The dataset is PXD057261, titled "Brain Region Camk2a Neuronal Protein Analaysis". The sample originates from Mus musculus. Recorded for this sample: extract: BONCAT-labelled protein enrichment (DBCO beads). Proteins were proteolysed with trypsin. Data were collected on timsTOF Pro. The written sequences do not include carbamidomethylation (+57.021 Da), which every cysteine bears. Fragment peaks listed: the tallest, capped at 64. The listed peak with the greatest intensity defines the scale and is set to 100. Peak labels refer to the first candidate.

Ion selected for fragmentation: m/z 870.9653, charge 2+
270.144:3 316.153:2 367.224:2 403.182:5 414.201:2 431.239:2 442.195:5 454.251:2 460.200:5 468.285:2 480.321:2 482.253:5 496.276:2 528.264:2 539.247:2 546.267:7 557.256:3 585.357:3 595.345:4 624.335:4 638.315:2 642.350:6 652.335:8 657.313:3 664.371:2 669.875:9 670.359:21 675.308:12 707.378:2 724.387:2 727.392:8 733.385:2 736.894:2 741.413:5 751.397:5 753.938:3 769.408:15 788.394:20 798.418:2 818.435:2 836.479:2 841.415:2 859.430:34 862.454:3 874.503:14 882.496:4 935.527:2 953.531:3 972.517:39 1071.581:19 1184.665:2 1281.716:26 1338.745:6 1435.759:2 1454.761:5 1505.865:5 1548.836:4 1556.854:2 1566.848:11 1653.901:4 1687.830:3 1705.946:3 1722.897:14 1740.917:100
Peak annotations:
  431.239 y3
  546.267 y4
  675.308 y5
  788.394 y6
  859.430 y7
  972.517 y8
  1071.581 y9
  1184.665 y10
  1281.716 y11
  1338.745 y12
  669.875 y12 2+
  727.392 y13 2+
  1566.848 y14
  1653.901 y15
  403.182 b4
  460.200 b5
  557.256 b6
  769.408 b8
  882.496 b9
  953.531 b10
  841.415 y7-H2O
  1435.759 y13-H2O
  1548.836 y14-H2O
  818.435 y15-H2O 2+
  270.144 b3-H2O
  442.195 b5-H2O
  539.247 b6-H2O
  652.335 b7-H2O
  751.397 b8-H2O
  935.527 b10-H2O
  741.413 a8
  862.454 prec-NH3 2+
  1740.917 prec
ID: SSLDGPIVLAIEDFHK
How sure: 99%
PTMs: none
Calculated mass: 1739.9094 Da
Mass error: +3.8 ppm
Intensity explained: 75%
Bonds covered: 13 of 15
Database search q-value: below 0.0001
Source protein: Cytoplasmic FMR1-interacting protein 2 (Cyfip2, Q5SQX6)
Residues: 581-596
Protein's organism: Mus musculus